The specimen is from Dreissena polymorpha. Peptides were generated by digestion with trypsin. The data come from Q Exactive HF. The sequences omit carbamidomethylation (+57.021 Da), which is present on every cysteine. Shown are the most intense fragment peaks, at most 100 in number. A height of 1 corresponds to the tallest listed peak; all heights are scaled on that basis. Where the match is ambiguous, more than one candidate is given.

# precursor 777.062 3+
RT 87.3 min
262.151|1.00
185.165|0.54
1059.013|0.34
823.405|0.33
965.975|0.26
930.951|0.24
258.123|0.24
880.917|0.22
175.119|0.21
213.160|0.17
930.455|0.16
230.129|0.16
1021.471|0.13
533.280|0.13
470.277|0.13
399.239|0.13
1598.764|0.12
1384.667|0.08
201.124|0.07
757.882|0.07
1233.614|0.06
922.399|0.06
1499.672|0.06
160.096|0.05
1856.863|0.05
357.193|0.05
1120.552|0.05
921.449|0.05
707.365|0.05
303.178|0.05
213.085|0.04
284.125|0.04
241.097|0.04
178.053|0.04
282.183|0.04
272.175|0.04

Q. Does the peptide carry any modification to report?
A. No, there is none to report.

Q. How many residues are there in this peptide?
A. 20 amino acid residues.

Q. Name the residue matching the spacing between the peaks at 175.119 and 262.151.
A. The spacing of 87.032 matches serine (S), whose residue mass is 87.032.

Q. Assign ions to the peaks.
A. 175.119 -> y(1)+, 262.151 -> y(2)+, 533.280 -> y(4)+, 707.365 -> y(12)++, 757.882 -> y(13)++, 823.405 -> y(14)++, 880.917 -> y(15)++, 930.455 -> y(16)++, 965.975 -> y(17)++, 1059.013 -> y(18)++, 213.160 -> b(2)+, 399.239 -> b(3)+, 470.277 -> b(4)+, 922.399 -> y(8)-NH3+, 1021.471 -> y(9)-NH3+, 1233.614 -> y(11)-NH3+, 921.449 -> y(16)-H2O++, 185.165 -> a(2)+, 230.129 -> internal WA-CO, 258.123 -> internal WA, 357.193 -> internal WAV, 930.951 -> y(16)++ iso1

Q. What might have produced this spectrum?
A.
1. VIWAVDMTYLVVSGFDRDSR: very high, 99%